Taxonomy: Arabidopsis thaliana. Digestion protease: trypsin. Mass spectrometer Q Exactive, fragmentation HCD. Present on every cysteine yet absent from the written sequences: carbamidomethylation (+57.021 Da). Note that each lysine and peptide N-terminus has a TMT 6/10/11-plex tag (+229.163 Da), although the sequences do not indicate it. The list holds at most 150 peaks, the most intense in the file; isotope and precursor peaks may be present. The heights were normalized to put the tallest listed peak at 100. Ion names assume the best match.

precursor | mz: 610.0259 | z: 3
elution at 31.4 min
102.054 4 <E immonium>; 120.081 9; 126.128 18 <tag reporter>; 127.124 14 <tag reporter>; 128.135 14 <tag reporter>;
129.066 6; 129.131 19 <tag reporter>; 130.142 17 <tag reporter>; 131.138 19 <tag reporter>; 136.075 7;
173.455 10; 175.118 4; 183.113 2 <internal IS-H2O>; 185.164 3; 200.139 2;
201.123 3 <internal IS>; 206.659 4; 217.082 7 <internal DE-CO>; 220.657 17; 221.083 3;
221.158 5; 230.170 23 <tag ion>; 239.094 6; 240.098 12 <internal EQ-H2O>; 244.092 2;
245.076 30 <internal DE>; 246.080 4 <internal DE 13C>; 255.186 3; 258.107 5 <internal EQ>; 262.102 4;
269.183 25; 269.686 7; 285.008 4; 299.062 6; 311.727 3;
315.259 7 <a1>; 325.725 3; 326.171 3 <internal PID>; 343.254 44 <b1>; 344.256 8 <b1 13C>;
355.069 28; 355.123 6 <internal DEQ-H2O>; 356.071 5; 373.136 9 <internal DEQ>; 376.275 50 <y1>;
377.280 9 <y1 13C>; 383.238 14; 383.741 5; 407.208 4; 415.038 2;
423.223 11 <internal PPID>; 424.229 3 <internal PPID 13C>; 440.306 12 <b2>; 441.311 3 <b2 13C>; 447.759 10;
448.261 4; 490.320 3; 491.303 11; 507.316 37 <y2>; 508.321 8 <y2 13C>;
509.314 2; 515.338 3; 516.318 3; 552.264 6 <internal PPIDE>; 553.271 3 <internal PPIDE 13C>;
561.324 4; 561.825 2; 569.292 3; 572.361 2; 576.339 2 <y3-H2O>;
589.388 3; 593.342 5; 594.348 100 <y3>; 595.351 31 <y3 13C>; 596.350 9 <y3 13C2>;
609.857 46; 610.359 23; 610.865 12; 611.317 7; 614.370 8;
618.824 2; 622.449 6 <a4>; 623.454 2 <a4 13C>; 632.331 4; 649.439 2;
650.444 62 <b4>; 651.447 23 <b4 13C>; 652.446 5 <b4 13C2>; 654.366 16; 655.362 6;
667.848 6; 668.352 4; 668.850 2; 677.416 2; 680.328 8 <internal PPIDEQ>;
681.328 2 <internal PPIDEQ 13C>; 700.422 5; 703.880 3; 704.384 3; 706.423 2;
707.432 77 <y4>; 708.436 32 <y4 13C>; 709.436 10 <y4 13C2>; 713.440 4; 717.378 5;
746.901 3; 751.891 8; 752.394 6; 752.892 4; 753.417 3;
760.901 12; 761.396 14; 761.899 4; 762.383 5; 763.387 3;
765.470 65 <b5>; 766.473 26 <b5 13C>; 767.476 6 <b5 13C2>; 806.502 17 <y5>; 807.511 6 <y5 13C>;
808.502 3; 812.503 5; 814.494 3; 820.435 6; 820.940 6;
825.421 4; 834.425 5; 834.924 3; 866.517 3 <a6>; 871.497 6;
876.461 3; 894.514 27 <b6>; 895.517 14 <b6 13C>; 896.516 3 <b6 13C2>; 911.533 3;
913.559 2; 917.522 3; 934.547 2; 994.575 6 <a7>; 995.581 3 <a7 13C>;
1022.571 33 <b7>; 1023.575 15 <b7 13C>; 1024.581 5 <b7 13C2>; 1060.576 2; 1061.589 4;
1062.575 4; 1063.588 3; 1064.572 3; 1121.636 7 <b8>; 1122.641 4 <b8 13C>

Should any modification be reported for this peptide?
No, none.

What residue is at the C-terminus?
Lysine, written K.

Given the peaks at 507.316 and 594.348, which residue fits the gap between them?
The difference is 87.032, which corresponds to serine (S), residue mass 87.032.

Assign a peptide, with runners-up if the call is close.
LPPIDEQVISMK - high

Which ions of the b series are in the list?
b1, b2, b4, b5, b6, b7 and b8.

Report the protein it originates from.
L-galactono-1,4-lactone dehydrogenase, mitochondrial (GLDH, Q9SU56), residues 235 to 246.

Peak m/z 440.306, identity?
The ion b2 accounts for m/z 440.306: the first 2 residues (LP), charge 1+.